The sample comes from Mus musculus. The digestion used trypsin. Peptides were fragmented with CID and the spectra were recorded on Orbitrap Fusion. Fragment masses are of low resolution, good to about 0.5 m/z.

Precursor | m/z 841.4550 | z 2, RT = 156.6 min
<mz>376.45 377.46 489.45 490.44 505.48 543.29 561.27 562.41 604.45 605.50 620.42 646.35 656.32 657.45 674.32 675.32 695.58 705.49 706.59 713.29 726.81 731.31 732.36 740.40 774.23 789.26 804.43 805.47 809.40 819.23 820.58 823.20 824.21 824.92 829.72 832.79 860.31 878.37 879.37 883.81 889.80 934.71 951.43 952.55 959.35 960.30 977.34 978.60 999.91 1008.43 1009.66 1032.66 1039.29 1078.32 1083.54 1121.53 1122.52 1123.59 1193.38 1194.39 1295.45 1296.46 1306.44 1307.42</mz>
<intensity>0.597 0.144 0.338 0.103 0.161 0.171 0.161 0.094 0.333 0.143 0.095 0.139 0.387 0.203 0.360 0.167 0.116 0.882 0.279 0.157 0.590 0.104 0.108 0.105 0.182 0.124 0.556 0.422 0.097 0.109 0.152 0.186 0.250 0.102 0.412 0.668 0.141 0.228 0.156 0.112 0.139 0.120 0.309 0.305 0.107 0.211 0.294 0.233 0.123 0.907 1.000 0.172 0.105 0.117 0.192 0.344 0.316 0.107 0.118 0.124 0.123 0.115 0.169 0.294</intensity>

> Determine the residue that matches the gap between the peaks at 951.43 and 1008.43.
Difference 57.00, in line with glycine (G) (residue mass 57.02).

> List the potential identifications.
1) TEC[+57.0215]GLLGFVTDLK[+229.1629] - secure, 99%

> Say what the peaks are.
376.45 y1, 377.46 y1 M+1, 489.45 y2, 490.44 y2 M+1, 543.29 b5-H2O, 561.27 b5, 604.45 y3, 605.50 y3 M+1, 646.35 y10²⁺ or a6, 656.32 b6-H2O, 657.45 b6-H2O M+1, 674.32 b6, 675.32 b6 M+1, 705.49 y4, 706.59 y4 M+1, 713.29 b7-H2O, 726.81 y11²⁺, 731.31 b7, 804.43 y5, 832.79 prec-H2O²⁺, 860.31 b8-H2O, 878.37 b8, 879.37 b8 M+1, 951.43 y6, 959.35 b9-H2O, 977.34 b9, 1008.43 y7, 1078.32 b10, 1121.53 y8, 1193.38 b11, 1306.44 b12

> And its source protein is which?
Plasma membrane calcium-transporting ATPase 4 (Atp2b4, Q6Q477), residues 536 to 548.

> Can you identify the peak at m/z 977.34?
Assignment for m/z 977.34: b9, i.e. the first 9 residues (TECGLLGFV), charge 1+.